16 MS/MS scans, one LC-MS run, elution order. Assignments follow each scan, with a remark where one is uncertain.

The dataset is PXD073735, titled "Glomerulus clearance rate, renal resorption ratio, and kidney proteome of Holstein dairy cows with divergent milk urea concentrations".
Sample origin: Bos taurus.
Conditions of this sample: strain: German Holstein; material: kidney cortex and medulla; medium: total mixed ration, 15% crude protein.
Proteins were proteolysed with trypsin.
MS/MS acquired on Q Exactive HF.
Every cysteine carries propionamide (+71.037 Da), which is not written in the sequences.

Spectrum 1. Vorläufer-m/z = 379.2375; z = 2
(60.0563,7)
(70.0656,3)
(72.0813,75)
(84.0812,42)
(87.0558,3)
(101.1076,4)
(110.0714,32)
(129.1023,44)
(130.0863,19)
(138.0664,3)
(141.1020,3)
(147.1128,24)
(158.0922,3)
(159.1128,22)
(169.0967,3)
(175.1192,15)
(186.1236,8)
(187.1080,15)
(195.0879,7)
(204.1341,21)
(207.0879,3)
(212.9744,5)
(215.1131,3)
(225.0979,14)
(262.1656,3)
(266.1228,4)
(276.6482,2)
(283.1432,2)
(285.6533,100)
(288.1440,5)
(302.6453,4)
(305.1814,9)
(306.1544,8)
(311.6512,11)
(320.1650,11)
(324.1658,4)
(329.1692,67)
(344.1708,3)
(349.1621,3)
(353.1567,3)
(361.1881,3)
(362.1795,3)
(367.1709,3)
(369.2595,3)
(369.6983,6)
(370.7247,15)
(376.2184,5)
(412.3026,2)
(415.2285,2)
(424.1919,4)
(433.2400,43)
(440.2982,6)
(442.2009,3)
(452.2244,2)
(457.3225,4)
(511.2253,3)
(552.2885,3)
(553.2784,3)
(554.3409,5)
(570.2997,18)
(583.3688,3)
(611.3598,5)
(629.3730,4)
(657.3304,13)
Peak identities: 147.1128 y1; 204.1341 y2; 369.2595 b3; 440.2982 b4; 554.3409 b5; 611.3598 b6; 129.1023 y1-H2O; 130.0863 y1-NH3; 186.1236 y2-H2O; 187.1080 y2-NH3; 412.3026 a4; 583.3688 a6; 370.7247 prec-NH3++; 72.0813 imm(V); 84.0812 imm(K-NH3); 87.0558 imm(N); 101.1076 imm(K)
Proposed peptide: RIVANGK [fairly confident, 90%]
Matched intensity: 38%

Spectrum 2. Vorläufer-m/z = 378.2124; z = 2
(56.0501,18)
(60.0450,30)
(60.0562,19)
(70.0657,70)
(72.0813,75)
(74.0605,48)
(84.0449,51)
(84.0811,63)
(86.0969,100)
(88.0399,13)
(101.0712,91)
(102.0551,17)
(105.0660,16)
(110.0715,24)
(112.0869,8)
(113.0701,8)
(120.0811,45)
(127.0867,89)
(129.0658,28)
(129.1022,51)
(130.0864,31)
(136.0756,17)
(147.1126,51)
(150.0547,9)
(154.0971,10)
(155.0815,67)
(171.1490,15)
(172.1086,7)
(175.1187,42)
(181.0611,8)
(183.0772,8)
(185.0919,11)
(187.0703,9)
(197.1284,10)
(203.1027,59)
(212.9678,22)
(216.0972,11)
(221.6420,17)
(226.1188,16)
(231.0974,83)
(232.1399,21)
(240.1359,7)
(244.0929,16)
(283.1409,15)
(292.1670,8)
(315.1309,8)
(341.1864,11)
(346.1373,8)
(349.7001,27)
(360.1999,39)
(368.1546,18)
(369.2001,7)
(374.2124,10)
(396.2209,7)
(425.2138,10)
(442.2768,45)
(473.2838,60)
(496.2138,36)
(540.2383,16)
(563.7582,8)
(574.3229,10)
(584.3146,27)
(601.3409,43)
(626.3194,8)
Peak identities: 175.1187 y1; 232.1399 y2; 360.1999 y3; 473.2838 y4; 601.3409 y5; 349.7001 y6++; 155.0815 b2; 283.1409 b3; 396.2209 b4; 584.3146 y5-NH3; 341.1864 y6-NH3++; 127.0867 a2; 70.0657 imm(P); 84.0449 imm(Q-NH3); 86.0969 imm(L/I); 101.0712 imm(Q); 112.0869 imm(R-NH3)
Proposed peptide: GPQLQGR [confident, 99%]
Matched intensity: 42%

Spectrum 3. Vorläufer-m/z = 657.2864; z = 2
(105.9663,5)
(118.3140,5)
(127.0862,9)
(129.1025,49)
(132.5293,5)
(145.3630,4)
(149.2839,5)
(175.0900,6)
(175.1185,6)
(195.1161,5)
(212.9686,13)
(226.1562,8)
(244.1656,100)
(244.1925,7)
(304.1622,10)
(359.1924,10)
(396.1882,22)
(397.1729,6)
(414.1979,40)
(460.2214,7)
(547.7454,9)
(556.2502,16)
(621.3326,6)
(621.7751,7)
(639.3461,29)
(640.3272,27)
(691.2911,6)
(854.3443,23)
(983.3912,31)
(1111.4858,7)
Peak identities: 175.1185 y1; 304.1622 y2; 691.2911 y5; 854.3443 y6; 983.3912 y7; 1111.4858 y8; 556.2502 y8++; 621.7751 y9++; 460.2214 b4; 547.7454 y8-NH3++; 175.0900 a2
Proposed peptide: AMKEYEEEER [confident, 99%]
Matched intensity: 27%

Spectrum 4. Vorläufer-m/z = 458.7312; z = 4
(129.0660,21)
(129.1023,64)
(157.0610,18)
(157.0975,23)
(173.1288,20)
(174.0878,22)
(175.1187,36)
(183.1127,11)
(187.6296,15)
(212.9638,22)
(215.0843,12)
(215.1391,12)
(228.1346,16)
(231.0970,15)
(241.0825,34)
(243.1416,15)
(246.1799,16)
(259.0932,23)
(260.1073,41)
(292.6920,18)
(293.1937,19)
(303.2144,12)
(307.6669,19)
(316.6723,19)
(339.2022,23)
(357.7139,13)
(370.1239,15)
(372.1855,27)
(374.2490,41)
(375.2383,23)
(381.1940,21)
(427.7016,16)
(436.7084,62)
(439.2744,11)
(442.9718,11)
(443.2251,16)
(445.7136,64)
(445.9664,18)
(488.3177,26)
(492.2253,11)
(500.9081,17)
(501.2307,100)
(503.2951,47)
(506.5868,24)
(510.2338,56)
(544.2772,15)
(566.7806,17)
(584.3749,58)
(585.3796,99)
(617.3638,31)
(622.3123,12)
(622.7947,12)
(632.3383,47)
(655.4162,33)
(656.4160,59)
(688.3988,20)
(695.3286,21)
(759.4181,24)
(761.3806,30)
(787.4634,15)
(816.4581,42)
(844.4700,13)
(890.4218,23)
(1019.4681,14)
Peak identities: 175.1187 y1; 303.2144 y2; 374.2490 y3; 187.6296 y3++; 503.2951 y4; 632.3383 y5; 316.6723 y5++; 761.3806 y6; 381.1940 y6++; 890.4218 y7; 445.7136 y7++; 1019.4681 y8; 510.2338 y8++; 566.7806 y9++; 695.3286 y11++; 506.5868 y12+++; 544.2772 y13+++; 307.6669 y5-H2O++; 372.1855 y6-H2O++; 436.7084 y7-H2O++; 501.2307 y8-H2O++; 174.0878 a2; 231.0970 int(EE-CO); 241.0825 int(EE-H2O); 259.0932 int(EE)
Proposed peptide: NSLKEQLEEEEEAKR [confident, 99%]
Matched intensity: 46%

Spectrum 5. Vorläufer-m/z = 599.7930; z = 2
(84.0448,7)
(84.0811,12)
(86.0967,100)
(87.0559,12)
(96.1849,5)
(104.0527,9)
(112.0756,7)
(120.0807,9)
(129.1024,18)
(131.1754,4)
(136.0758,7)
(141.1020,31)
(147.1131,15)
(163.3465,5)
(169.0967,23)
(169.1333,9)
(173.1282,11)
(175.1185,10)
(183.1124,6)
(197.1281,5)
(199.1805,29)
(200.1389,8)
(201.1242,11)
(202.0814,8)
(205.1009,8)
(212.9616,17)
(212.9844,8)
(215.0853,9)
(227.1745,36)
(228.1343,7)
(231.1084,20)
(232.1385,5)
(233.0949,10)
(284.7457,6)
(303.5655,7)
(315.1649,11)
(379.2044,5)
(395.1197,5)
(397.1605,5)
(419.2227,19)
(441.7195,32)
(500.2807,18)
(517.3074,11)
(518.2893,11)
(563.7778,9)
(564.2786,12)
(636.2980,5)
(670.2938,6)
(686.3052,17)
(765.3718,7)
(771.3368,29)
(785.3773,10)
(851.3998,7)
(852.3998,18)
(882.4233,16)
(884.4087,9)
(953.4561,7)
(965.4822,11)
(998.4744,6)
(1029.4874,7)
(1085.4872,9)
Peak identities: 147.1131 y1; 670.2938 y5; 771.3368 y6; 884.4087 y7; 998.4744 y8; 1085.4872 y9; 201.1242 b2; 315.1649 b3; 129.1024 y1-H2O; 183.1124 b2-H2O; 686.3052 b6-NH3; 173.1282 a2; 84.0811 imm(K-NH3); 86.0967 imm(L/I); 87.0559 imm(N); 120.0807 imm(F)
Proposed peptide: ISNITCDSFK [confident, 99%]
Matched intensity: 35%

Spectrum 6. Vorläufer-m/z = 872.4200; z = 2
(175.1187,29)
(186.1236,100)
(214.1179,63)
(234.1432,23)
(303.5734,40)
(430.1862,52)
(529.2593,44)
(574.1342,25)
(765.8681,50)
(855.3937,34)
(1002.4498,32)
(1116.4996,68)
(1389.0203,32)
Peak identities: 234.1432 y2; 1002.4498 y9; 1116.4996 y10; 765.8681 y14++; 214.1179 b2; 430.1862 b4; 529.2593 b5; 186.1236 a2
Proposed peptide: NVTDVVNTCHDAGISK [fairly confident, 90%]
Matched intensity: 73%

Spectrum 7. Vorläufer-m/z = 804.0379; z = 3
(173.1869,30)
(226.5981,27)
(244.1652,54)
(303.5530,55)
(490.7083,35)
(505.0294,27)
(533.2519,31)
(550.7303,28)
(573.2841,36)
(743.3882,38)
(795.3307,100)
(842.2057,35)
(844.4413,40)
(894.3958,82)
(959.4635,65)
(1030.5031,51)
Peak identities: 244.1652 y2; 573.2841 y5; 743.3882 y7; 844.4413 y8; 959.4635 y9; 1030.5031 y10; 795.3307 b7; 894.3958 b8
Proposed peptide: DVHENEAVQGAETADTGLAEEPK [fairly confident, 90%]
Matched intensity: 63%

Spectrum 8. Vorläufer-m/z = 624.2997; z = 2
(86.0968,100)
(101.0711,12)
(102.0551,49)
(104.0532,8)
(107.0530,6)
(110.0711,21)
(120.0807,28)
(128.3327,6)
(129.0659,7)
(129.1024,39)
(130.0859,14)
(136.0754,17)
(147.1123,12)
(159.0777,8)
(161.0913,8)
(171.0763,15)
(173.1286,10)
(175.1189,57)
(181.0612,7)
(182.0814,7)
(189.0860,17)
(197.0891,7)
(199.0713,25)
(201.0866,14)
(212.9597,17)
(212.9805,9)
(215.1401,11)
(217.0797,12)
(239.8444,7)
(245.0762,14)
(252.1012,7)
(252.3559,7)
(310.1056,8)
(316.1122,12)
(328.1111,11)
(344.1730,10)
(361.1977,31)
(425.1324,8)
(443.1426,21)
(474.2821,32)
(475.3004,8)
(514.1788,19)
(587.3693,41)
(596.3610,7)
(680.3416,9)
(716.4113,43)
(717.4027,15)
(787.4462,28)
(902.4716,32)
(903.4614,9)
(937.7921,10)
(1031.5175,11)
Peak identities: 175.1189 y1; 361.1977 y2; 474.2821 y3; 587.3693 y4; 716.4113 y5; 787.4462 y6; 902.4716 y7; 1031.5175 y8; 217.0797 b2; 344.1730 y2-NH3; 199.0713 b2-H2O; 328.1111 b3-H2O; 443.1426 b4-H2O; 514.1788 b5-H2O; 102.0551 a1; 189.0860 a2; 201.0866 int(AE); 245.0762 int(ED); 316.1122 int(EDA); 86.0968 imm(L/I)
Proposed peptide: ESEDAELLWR [confident, 99%]
Matched intensity: 62%

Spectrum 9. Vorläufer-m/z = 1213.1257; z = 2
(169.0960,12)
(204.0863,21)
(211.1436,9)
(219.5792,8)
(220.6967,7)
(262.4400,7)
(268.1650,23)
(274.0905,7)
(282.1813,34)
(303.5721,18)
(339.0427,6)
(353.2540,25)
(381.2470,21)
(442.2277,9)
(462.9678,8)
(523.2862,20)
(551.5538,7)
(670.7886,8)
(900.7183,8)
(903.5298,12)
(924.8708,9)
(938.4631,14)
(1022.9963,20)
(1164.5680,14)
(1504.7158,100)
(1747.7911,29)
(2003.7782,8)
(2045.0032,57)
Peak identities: 1164.5680 y10; 1504.7158 y13; 2045.0032 y19; 1022.9963 y19++; 211.1436 b2; 282.1813 b3; 381.2470 b4; 903.5298 b10-H2O; 353.2540 a4; 169.0960 int(PA); 268.1650 int(PAV); 442.2277 int(PTVGS)
Proposed peptide: LPAVPTVGSVPQDQVSNMSITER [tentative, 60%] or something else [tentative, 40%]

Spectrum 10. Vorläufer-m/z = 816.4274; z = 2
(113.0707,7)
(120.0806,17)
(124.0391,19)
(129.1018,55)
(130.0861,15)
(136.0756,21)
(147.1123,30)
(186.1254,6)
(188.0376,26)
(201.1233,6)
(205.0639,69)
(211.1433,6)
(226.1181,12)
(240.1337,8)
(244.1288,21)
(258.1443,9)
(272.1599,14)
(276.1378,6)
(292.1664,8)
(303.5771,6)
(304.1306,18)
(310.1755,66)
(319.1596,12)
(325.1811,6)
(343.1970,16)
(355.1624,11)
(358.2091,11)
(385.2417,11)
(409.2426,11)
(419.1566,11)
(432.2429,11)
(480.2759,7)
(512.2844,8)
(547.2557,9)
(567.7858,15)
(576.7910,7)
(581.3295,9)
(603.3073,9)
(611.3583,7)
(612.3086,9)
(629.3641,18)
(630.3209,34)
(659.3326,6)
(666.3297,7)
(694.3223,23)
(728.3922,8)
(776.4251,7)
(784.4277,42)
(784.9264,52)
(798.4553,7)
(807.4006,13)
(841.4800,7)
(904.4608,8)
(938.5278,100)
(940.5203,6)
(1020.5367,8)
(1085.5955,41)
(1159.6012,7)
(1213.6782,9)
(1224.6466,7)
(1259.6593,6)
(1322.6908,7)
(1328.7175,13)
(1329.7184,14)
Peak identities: 147.1123 y1; 310.1755 y2; 409.2426 y3; 480.2759 y4; 581.3295 y5; 728.3922 y6; 841.4800 y7; 938.5278 y8; 1085.5955 y9; 1213.6782 y10; 1328.7175 y11; 205.0639 b2; 304.1306 b3; 419.1566 b4; 547.2557 b5; 694.3223 b6; 904.4608 b8; 576.7910 b10++; 612.3086 b11++; 1322.6908 b12; 129.1018 y1-H2O; 130.0861 y1-NH3; 292.1664 y2-H2O; 240.1337 b3-CH4SO; 355.1624 b4-CH4SO; 630.3209 b6-CH4SO; 567.7858 b10-H2O++; 603.3073 b11-H2O++; 276.1378 a3; 666.3297 a6; 784.4277 prec-CH4SO++; 211.1433 int(PL); 244.1288 int(DK); 272.1599 int(TAV); 343.1970 int(VDK); 358.2091 int(FPL); 629.3641 int(PLFTAV); 120.0806 imm(F); 136.0756 imm(Y); 784.9264 prec-CH4SO++ isotope; 1329.7184 y11 isotope
Proposed peptide: GM[Oxidation]VDKFPLFTAVYK [confident, 99%]
Matched intensity: 80%

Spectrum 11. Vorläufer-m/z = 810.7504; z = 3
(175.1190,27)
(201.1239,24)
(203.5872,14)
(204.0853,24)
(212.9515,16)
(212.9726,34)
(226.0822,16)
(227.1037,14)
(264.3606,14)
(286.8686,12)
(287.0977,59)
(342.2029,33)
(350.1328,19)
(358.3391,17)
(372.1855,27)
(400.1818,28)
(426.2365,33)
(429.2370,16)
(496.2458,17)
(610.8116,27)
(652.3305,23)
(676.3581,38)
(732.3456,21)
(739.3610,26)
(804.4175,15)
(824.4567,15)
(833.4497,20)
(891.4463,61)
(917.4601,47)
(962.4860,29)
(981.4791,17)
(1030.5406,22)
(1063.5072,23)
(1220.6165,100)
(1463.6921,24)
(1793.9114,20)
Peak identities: 175.1190 y1; 676.3581 y6; 804.4175 y7; 891.4463 y8; 962.4860 y9; 1463.6921 y14; 732.3456 y14++; 342.2029 b3; 201.1239 a2; 652.3305 int(PQLSPE)
Proposed peptide: LDIISPQLSPESSTASQTAESLR [fairly confident, 90%]
Matched intensity: 30%

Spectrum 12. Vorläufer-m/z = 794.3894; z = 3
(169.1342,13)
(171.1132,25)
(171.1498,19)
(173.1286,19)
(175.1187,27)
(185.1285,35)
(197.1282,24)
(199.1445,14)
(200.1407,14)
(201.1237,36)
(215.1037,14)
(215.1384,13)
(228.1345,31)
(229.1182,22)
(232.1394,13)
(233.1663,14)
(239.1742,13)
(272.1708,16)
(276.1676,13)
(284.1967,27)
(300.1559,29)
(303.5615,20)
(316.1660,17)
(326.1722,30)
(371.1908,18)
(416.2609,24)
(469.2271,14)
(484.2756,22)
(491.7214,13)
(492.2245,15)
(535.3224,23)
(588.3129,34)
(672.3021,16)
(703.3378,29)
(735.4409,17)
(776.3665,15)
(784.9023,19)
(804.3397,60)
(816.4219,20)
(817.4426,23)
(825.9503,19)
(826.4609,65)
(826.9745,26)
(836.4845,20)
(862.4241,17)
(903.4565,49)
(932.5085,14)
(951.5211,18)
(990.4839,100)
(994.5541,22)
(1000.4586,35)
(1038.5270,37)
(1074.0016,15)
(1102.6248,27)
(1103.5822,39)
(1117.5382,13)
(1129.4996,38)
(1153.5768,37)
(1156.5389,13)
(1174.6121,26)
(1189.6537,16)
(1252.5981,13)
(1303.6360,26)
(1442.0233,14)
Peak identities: 535.3224 y4; 735.4409 y6; 836.4845 y7; 951.5211 y8; 1153.5768 y10; 1117.5382 y20++; 804.3397 b7; 1000.4586 b9; 1129.4996 b10; 672.3021 b12++; 491.7214 b9-H2O++; 492.2245 b9-NH3++; 326.1722 int(PVE)
Proposed peptide: FNSNHGFPVEVDSDTSIFQLK [fairly confident, 90%]
Matched intensity: 22%
Probable second peptide in the scan: LAVEALSSLDGDLAGR/2 at m/z 793.92, with 175.1187 y1; 185.1285 b2; 232.1394 y2; 284.1967 b3; 416.2609 y4; 484.2756 b5; 703.3378 y7; 816.4219 y8; 990.4839 y10; 1303.6360 y13

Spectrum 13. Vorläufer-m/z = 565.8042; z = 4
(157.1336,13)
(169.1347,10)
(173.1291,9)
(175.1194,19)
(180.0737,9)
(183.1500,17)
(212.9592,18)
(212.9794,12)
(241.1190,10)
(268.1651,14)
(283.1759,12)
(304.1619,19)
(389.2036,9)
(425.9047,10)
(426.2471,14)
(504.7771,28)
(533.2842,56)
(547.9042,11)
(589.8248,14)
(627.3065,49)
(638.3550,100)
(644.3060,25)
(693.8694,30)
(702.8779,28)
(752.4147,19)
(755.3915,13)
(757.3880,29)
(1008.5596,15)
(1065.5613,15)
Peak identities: 175.1194 y1; 304.1619 y2; 627.3065 y5; 755.3915 y6; 1008.5596 y9; 504.7771 y9++; 1065.5613 y10; 533.2842 y10++; 589.8248 y11++; 638.3550 y12++; 425.9047 y12+++; 702.8779 y13++; 752.4147 y14++; 644.3060 b6; 757.3880 b7; 693.8694 y13-H2O++; 268.1651 int(PLG)
Proposed peptide: MGLVDQLVEPLGPGVKPPEER [confident, 99%]
Matched intensity: 77%

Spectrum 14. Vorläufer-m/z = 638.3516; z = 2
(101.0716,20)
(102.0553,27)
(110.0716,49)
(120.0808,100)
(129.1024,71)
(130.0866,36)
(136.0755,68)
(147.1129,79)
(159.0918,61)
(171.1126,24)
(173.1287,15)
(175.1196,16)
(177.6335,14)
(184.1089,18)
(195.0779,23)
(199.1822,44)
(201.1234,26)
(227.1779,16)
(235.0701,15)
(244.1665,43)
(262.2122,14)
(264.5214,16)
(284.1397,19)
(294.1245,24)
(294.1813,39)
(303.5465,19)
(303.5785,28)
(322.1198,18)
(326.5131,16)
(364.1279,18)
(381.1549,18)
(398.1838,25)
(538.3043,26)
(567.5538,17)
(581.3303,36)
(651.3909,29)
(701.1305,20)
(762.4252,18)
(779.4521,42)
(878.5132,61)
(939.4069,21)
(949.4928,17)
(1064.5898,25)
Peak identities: 147.1129 y1; 294.1813 y2; 538.3043 y4; 651.3909 y5; 779.4521 y6; 878.5132 y7; 1064.5898 y8; 581.3303 y9++; 398.1838 b3; 129.1024 y1-H2O; 130.0866 y1-NH3; 762.4252 y6-NH3; 195.0779 b2-NH3; 381.1549 b3-NH3; 184.1089 a2; 284.1397 int(PW); 101.0716 imm(Q); 120.0808 imm(F); 159.0918 imm(W)
Proposed peptide: NPWVQIMLFK [confident, 99%]
Matched intensity: 56%

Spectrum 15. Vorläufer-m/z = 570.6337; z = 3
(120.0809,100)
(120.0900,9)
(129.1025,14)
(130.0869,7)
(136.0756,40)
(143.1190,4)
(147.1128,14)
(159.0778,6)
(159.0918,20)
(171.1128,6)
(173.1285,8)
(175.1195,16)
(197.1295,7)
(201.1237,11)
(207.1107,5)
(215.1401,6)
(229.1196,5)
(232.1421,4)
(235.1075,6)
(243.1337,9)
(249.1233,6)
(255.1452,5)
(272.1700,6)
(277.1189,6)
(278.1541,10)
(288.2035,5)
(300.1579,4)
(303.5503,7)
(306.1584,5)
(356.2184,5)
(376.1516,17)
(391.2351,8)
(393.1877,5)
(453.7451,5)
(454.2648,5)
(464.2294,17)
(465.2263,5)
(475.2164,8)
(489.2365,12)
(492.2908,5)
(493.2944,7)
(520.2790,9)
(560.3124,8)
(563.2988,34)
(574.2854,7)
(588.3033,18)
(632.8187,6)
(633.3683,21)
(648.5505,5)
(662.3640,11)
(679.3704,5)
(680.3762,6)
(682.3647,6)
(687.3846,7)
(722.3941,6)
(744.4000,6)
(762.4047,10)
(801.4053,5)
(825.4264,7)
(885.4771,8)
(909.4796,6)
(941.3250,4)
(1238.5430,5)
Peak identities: 147.1128 y1; 278.1541 y2; 391.2351 y3; 520.2790 y4; 633.3683 y5; 762.4047 y6; 909.4796 y7; 489.2365 b4; 588.3033 b5; 687.3846 b6; 801.4053 b7; 129.1025 y1-H2O; 130.0869 y1-NH3; 744.4000 y6-H2O; 560.3124 a5; 215.1401 int(EI-CO); 243.1337 int(EI); 249.1233 int(FE-CO); 277.1189 int(FE); 356.2184 int(IEL); 376.1516 int(PYD); 475.2164 int(PYDV); 574.2854 int(PYDVV); 120.0809 imm(F); 136.0756 imm(Y)
Proposed peptide: LPYDVVNFEIELMK [confident, 99%]
Matched intensity: 55%
Probable second peptide in the scan: IGVQLTDSAYVVASMR/3 at m/z 570.63, with 171.1128 b2; 175.1195 y1; 306.1584 y2; 464.2294 y4; 563.2988 y5; 662.3640 y6; 825.4264 y7

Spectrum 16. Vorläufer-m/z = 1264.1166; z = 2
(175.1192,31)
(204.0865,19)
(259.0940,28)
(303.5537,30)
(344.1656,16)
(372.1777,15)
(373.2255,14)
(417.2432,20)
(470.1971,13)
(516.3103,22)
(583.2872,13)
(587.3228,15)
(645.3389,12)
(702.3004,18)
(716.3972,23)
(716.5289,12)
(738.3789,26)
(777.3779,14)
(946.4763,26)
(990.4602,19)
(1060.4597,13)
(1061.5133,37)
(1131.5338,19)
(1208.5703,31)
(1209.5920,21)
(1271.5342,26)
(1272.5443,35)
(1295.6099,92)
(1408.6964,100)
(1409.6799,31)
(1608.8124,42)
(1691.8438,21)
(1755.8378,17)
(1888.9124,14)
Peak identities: 175.1192 y1; 417.2432 y3; 516.3103 y4; 716.3972 y6; 946.4763 y8; 1061.5133 y9; 1208.5703 y10; 1295.6099 y11; 1408.6964 y12; 1608.8124 y14; 1755.8378 y15; 259.0940 b2; 372.1777 b3; 1691.8438 y15-CH4SO; 344.1656 int(PVM[Oxidation])
Proposed peptide: EEIFGPVM[Oxidation]SILSFDTEAEVLER [confident, 99%]
Matched intensity: 59%